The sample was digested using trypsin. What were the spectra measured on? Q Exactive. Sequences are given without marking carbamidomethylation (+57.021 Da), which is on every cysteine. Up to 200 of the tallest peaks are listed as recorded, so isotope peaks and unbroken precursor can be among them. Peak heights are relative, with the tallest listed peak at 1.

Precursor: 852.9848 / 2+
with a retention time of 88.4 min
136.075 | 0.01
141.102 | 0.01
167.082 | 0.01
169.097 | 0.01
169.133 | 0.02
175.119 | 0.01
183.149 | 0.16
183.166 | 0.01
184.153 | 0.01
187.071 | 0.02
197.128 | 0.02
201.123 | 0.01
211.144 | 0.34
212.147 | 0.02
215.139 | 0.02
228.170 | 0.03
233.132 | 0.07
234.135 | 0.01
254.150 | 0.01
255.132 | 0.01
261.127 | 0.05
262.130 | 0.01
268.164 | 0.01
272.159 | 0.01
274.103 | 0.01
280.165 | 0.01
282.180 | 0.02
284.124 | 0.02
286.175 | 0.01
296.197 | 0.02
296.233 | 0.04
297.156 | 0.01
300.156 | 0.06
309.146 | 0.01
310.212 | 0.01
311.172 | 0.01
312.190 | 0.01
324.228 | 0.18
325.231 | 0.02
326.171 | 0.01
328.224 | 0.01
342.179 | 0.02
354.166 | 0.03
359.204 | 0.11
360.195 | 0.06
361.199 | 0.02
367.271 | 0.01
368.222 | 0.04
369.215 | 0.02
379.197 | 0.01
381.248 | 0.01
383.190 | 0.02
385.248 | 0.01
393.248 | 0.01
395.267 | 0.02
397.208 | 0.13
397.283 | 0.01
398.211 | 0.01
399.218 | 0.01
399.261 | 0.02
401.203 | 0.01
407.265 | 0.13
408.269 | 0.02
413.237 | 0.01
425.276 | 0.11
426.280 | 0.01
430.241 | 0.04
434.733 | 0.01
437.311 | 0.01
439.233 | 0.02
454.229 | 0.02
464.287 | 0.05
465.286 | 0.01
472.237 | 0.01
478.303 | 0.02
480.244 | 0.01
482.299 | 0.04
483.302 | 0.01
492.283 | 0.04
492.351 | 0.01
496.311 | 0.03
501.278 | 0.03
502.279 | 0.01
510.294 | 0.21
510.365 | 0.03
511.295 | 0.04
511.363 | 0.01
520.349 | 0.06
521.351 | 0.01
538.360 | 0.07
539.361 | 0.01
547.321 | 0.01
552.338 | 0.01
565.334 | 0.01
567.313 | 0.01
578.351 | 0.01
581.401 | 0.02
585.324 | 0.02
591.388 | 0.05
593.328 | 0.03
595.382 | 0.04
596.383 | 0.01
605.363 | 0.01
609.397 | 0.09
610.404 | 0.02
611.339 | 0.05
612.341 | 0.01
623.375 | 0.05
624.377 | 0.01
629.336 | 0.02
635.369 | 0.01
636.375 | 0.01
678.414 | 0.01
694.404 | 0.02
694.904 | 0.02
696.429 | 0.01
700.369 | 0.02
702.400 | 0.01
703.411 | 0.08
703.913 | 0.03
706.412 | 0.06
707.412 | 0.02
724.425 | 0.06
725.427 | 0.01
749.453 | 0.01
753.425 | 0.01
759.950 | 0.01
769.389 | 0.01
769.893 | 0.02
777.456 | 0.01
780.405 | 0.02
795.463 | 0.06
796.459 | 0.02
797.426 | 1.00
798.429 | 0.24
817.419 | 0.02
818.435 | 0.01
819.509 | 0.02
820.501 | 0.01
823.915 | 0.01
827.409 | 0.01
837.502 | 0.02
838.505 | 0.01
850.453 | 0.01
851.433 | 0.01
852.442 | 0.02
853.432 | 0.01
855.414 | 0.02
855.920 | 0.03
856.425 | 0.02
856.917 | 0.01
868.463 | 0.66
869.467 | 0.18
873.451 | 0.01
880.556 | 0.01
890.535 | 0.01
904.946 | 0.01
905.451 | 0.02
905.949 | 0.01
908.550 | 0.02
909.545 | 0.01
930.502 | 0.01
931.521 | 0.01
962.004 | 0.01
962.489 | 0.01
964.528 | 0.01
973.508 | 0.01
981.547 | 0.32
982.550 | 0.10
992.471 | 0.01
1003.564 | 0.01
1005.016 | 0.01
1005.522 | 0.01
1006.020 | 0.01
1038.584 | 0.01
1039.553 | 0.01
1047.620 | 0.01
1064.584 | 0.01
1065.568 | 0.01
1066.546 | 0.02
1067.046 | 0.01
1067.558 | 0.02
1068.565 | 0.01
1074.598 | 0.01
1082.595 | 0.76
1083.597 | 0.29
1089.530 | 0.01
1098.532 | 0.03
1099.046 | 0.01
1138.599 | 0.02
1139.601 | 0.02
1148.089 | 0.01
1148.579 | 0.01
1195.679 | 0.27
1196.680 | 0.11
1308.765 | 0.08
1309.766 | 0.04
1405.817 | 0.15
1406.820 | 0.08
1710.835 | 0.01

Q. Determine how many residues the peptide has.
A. 17 amino acid residues.

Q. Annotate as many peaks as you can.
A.
- 797.426: y8
- 1082.595: y11
- 868.463: y9
- 211.144: int(IP)
- 981.547: y10
- 1083.597: y11+i
- 1195.679: y12
- 798.429: y8+i
- 510.294: b5
- 869.467: y9+i
- 324.228: int(IPL)
- 183.149: int(IP-28)
- 1405.817: y14
- 397.208: b4
- 425.276: int(PLIT)
- 1196.680: y12+i
- 359.204: y3
- 982.550: y10+i
- 609.397: int(PLITLA)
- 1406.820: y14+i
- 703.411: y14(2+)
- 1308.765: y13
- 538.360: int(PLITL)
- 724.425: b7
- 706.412: b7-18
- 300.156: b3
- 623.375: b6
- 482.299: a5
- 430.241: y4
- 595.382: a6
- 1309.766: y13+i
- 511.295: b5+i
- 492.283: b5-18
- 703.913: y14(2+)+i
- 501.278: y5
- 908.550: b9
- 212.147: int(IP)+i
- 694.404: y14-18(2+)
- 837.502: b8
- 215.139: int(IT)
- 369.215: a4
- 610.404: int(PLITLA)+i
- 780.405: y8-17
- 700.369: y7
- 707.412: b7-18+i
- 197.128: int(IT-18)
- 282.180: int(LAP)
- 439.233: int(PAQAA)
- 325.231: int(IPL)+i
- 187.071: b2
- 629.336: y6
- 342.179: y3-17
- 694.904: y14-18(2+)+i
- 399.261: int(ITLA)
- 437.311: int(IPLI)
- 310.212: int(LIT-18)
- 398.211: b4+i
- 725.427: b7+i
- 539.361: int(PLITL)+i
- 175.119: y1
- 268.164: int(TLA-18)
- 169.097: int(AP)
- 286.175: int(TLA)
- 141.102: int(AP-28)
- 326.171: int(DIP)
- 184.153: int(IP-28)+i
- 328.224: int(LIT)
- 272.159: a3
- 909.545: b9+i
- 759.950: y15(2+)
- 1064.584: y11-18
- 379.197: b4-18
- 605.363: b6-18
- 426.280: int(PLIT)+i
- 624.377: b6+i
- 1065.568: y11-17
- 483.302: a5+i
- 890.535: b9-18
- 696.429: a7
- 434.733: y9(2+)
- 850.453: y9-18
- 596.383: a6+i
- 502.279: y5+i
- 964.528: y10-17
- 838.505: b8+i
- 297.156: int(PAQ)

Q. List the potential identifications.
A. ADIPLITLAPAQAAPSR
Confidence in the match: 0.99
Likely co-fragmented peptide: M(ox)LVGESLVGDGNEVAHIDLIM(ox)GPR, 3+, precursor 852.09. Ions: b2 261.127, b3 360.195, y6 702.400, y7 817.419, y8 930.502, y10 1138.599